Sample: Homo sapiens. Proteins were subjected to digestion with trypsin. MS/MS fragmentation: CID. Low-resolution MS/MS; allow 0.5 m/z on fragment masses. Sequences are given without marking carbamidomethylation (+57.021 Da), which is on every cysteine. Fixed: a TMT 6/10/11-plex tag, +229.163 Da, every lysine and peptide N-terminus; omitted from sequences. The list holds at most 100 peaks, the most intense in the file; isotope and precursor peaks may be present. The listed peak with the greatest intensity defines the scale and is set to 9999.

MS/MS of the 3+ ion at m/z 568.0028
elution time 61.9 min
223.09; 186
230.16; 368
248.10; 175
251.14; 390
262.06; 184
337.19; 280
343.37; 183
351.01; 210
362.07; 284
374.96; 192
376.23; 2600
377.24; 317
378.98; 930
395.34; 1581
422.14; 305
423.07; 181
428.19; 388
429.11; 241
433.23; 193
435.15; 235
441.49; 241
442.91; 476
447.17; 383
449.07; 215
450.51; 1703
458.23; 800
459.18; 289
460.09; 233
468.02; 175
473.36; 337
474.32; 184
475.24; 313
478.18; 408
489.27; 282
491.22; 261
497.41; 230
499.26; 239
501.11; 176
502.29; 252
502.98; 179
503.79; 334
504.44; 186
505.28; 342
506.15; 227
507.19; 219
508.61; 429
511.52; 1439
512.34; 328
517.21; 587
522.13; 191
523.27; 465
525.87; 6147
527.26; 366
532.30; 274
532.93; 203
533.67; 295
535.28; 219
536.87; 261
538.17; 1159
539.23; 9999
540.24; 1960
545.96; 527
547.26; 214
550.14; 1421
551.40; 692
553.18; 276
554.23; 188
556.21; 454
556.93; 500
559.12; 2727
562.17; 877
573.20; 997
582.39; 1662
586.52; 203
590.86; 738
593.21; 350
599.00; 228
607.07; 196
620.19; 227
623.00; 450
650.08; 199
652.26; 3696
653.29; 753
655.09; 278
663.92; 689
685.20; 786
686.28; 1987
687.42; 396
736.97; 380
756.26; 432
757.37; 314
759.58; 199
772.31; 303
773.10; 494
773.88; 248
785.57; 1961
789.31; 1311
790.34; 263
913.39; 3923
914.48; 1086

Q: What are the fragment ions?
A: y1 at 376.23; y2 at 539.23; y3 at 652.26; y4 at 789.31; y4++ at 395.34; b2 at 458.23; b3 at 573.20; b4 at 686.28; b6 at 913.39; b7++ at 525.87; b8++ at 582.39; precursor-H2O+++ at 562.17; y1 iso1 at 377.24; y2 iso1 at 540.24; y3 iso1 at 653.29; b4 iso1 at 687.42; y4 iso1 at 790.34; b6 iso1 at 914.48

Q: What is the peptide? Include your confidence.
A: LDDIVQHIYK (almost certain, 99%)

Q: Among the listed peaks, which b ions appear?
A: b2, b3, b4, b6, b7 and b8.